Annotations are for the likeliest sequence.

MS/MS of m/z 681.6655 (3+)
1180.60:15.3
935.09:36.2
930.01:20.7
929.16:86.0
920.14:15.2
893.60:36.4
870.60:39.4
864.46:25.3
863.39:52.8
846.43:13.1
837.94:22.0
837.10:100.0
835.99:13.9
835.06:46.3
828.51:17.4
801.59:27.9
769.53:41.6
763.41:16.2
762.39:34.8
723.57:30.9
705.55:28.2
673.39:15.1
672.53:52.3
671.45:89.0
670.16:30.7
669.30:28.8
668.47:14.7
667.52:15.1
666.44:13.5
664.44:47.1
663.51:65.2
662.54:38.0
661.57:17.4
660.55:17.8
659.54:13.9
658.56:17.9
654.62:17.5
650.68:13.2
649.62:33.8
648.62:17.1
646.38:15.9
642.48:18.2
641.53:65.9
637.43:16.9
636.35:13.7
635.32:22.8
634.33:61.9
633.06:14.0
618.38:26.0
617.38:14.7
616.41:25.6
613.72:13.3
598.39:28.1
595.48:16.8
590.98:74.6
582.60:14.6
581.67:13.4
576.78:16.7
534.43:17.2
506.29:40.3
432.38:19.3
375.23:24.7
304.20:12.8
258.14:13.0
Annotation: 258.14 -> b3 | 304.20 -> y2 | 375.23 -> y3 | 432.38 -> y7++ | 506.29 -> y4 | 534.43 -> b10++ | 590.98 -> b11++ | 598.39 -> b6 | 634.33 -> y5 | 635.32 -> y5 iso1 | 641.53 -> b12++ | 705.55 -> b13++ | 723.57 -> y12++ | 762.39 -> y6 | 763.41 -> y6 iso1 | 769.53 -> b14++ | 801.59 -> y13++ | 835.06 -> b15++ | 837.10 -> y14++ | 846.43 -> y7-NH3 | 863.39 -> y7 | 864.46 -> y7 iso1 | 870.60 -> b16++ | 893.60 -> y15++ | 920.14 -> y16-H2O++ | 929.16 -> y16++ | 935.09 -> b17++ | 1180.60 -> b11
Assignment: GEAIARPQEDITQQMAER (99%)
Molecular formula: C83H139N27O31S
Calculated mass: 2041.9851 Da
Explained intensity: 55%
Bond coverage: 13 of 17
Order not shown by the fragments: G1-E2, P7-D10

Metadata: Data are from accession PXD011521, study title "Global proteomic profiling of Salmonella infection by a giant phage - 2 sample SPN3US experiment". The protease used was trypsin. The mass spectrometer used for acquisition was LTQ Orbitrap Velos. Fragments were measured at unit resolution, so match them within 0.5 m/z.